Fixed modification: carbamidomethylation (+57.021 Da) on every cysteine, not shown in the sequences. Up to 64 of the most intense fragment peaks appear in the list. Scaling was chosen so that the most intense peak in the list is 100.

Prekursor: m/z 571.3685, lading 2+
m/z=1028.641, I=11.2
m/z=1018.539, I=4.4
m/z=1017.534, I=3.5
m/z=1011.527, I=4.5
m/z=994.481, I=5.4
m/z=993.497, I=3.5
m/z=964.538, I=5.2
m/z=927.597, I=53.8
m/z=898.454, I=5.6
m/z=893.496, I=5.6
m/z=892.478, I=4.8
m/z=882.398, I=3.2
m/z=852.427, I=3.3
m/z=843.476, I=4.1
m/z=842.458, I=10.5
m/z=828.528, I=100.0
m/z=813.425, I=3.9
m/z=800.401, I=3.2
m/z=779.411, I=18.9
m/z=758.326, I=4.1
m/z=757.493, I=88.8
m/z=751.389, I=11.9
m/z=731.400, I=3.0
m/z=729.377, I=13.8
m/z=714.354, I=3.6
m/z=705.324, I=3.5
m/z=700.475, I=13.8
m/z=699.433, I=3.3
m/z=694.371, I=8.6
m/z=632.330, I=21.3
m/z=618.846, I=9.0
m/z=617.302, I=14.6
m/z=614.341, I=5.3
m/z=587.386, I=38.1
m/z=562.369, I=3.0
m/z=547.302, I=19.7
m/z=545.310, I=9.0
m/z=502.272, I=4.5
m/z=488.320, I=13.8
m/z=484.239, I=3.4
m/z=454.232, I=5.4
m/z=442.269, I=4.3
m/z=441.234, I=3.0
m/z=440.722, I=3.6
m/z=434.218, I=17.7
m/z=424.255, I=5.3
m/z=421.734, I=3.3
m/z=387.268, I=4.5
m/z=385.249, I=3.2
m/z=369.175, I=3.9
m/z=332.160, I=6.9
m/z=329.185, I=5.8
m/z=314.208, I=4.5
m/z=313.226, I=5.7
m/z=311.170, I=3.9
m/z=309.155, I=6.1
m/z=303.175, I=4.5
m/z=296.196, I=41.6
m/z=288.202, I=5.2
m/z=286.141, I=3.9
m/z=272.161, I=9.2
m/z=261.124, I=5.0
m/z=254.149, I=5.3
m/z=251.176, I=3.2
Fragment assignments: 288.202 is y2 | 387.268 is y3 | 488.320 is y4 | 587.386 is y5 | 700.475 is y6 | 757.493 is y7 | 828.528 is y8 | 927.597 is y9 | 1028.641 is y10 | 314.208 is b3 | 385.249 is b4 | 442.269 is b5 | 296.196 is b3-18 | 424.255 is b5-18 | 562.369 is precursor-18^2 | 254.149 is int TVA-18 | 272.161 is int TVA | 329.185 is int TVAG
Best match: LTVAGIVTVLR
Confidence: 99%
Modified residues: none; Elemental formula: C52H96N14O14; Calculated mass: 1140.7230 Da; Precursor error: -0.5 ppm; Bonds covered: 9 of 10; Stretches of unproven order: L10-R11
Probable second peptide in the scan: KLGTGLFGGEGFIMQR (3+), giving 303.175 is y2 | 434.218 is y3 | 547.302 is y4 | 694.371 is y5 | 751.389 is y6 | 994.481 is y9 | 1017.534 is b11

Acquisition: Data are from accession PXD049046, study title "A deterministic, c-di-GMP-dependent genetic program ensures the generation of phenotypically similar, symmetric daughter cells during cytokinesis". The sample originates from Myxococcus xanthus. Recorded for this sample: material: cells; treatment: biotin 100 µM and cephalexin 35 µg/ml; time: 4 h; medium: 1% CTT liquid medium; extract: streptavidin enrichment of biotinylated proteins, on-bead tryptic digest. The digesting enzyme was trypsin. Instrument: Orbitrap Exploris 480, HCD.